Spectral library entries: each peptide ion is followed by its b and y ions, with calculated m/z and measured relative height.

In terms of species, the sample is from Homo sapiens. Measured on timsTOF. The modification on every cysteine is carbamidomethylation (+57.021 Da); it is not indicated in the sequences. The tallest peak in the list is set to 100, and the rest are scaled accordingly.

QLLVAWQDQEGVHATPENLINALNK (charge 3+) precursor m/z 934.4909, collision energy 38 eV
355.234 51 b3
445.277 53 y4
454.302 78 b4
525.340 51 b5
559.320 55 y5
672.404 41 y6
711.419 19 b6
717.889 58 y13^2
838.923 73 b15^2
839.477 9 b7
924.484 45 y17^2
981.998 100 y18^2
1028.573 41 y9
1046.027 54 y19^2
1065.534 21 b19^2
1122.076 17 b20^2
1139.067 45 y20^2
1174.585 72 y21^2
1224.119 94 y22^2
1226.674 25 y11
1268.627 52 b11
1280.661 36 y23^2
1297.711 25 y12

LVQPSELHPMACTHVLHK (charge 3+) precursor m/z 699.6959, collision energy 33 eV
284.172 32 y2
341.218 34 b3
597.300 51 y10^2
665.829 45 y11^2
722.371 52 y12^2
801.382 74 b14^2
830.408 42 y14^2
878.935 100 y15^2
942.964 48 y16^2
965.499 22 y8
1193.592 6 y10
1330.651 35 y11

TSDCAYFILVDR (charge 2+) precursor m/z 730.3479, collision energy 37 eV
290.146 23 y2
304.114 38 b3
389.214 78 y3
502.298 56 y4
535.182 98 b5
615.382 38 y5
698.245 43 b6
762.451 100 y6
925.514 29 y7
996.551 11 y8
1156.582 6 y9
1271.609 6 y10

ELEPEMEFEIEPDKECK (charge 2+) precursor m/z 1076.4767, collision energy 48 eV
243.134 100 b2
307.143 24 y2
564.281 38 y4
729.312 33 b6
776.361 35 y6
858.355 37 b7
905.403 35 y7
1005.423 10 b8
1018.487 41 y8
1147.530 18 y9
1294.598 35 y10
1554.682 61 y12

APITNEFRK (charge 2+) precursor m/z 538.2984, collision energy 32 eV
282.181 42 b3
579.325 39 y4
794.416 100 y6
907.500 96 y7
929.484 12 b8
1004.552 20 y8

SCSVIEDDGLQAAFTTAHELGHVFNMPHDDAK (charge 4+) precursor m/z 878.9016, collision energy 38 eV
434.170 65 b4
547.254 100 b5
676.297 45 b6
682.315 66 y6
684.312 92 y12^2
1073.491 8 b20^2
1076.456 69 b10
1084.005 72 y19^2
1119.523 69 y20^2
1304.124 38 y24^2

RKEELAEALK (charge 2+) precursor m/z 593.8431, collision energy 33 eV
260.197 47 y2
285.203 54 b2
331.234 68 y3
460.277 30 y4
656.373 35 b5
727.410 38 b6
856.452 42 b7
927.489 65 b8
1030.578 9 y9
1040.573 100 b9

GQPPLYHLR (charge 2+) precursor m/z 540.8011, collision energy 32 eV
288.203 62 y2
425.262 51 y3
588.325 83 y4
656.340 41 b6
701.409 71 y5
793.399 72 b7
798.462 100 y6
895.515 90 y7
906.483 64 b8

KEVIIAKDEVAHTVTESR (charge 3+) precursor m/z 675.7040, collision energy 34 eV
262.151 21 y2
357.213 54 b3
450.730 4 y8^2
470.297 35 b4
492.241 17 y4
583.381 27 b5
591.310 34 y5
622.299 100 y11^2
654.419 43 b6
686.347 34 y12^2
692.357 27 y6
717.901 31 b13^2
721.865 39 y13^2
778.407 59 y14^2
782.513 36 b7
829.416 22 y7
834.949 20 y15^2
884.484 22 y16^2
900.453 20 y8
949.005 19 y17^2
1128.564 23 y10
1243.591 19 y11

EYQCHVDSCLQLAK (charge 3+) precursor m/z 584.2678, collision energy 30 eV
331.234 72 y3
459.293 95 y4
572.377 52 y5
665.816 100 y11^2
729.845 43 y12^2
732.407 45 y6
811.377 74 y13^2
819.439 71 y7
934.466 54 y8

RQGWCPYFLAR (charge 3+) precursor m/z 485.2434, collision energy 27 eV
285.167 100 b2
506.309 23 y4
528.268 52 b4
669.372 24 y5
688.298 45 b5
766.425 34 y6
948.414 17 b7

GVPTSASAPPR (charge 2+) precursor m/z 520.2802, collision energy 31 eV
355.198 80 b4
369.224 100 y3
440.262 75 y4
513.267 45 b6
598.331 66 y6
671.336 51 b8
768.389 39 b9
786.410 77 y8
865.441 78 b10